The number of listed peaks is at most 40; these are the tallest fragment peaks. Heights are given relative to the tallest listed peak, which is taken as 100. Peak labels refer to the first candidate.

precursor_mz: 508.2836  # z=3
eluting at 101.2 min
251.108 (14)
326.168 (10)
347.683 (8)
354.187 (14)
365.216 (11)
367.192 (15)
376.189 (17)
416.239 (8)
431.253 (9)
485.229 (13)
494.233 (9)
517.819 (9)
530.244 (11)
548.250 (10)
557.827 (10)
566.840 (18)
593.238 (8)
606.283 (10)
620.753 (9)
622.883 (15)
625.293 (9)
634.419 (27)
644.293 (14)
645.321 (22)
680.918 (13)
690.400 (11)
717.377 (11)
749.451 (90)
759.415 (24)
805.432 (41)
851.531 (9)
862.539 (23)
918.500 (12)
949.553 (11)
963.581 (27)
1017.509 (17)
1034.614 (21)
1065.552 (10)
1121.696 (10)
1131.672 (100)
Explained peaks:
634.419  y5
749.451  y6
862.539  y7
963.581  y8
1034.614  y9
517.819  y9++
1131.672  y10
622.883  y11++
557.827  y10-NH3++
326.168  int DLP
645.321  int PATIDF
Peptide call: YDLPATIDFIVKK (99%)
Modified residues: none
Formula: C73H115N15O20
Calculated mass: 1521.8443 Da
Error: -10.0 ppm
Share of listed intensity explained: 48%
Cleavages seen: 7 of 12
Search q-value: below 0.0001
Source protein: Gastric triacylglycerol lipase (LIPF, P07098)
Protein's organism: Homo sapiens

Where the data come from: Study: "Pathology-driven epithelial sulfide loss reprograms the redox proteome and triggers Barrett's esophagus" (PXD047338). Taxonomy: Homo sapiens. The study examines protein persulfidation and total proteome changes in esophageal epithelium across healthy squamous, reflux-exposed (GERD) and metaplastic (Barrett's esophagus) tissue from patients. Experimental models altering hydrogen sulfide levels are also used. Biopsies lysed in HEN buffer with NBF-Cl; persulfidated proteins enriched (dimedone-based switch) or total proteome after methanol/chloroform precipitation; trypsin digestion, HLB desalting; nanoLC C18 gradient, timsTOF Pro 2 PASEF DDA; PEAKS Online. Conditions of this sample: material: esophageal biopsy. The proteins underwent trypsin digestion. Spectra from timsTOF Pro 2.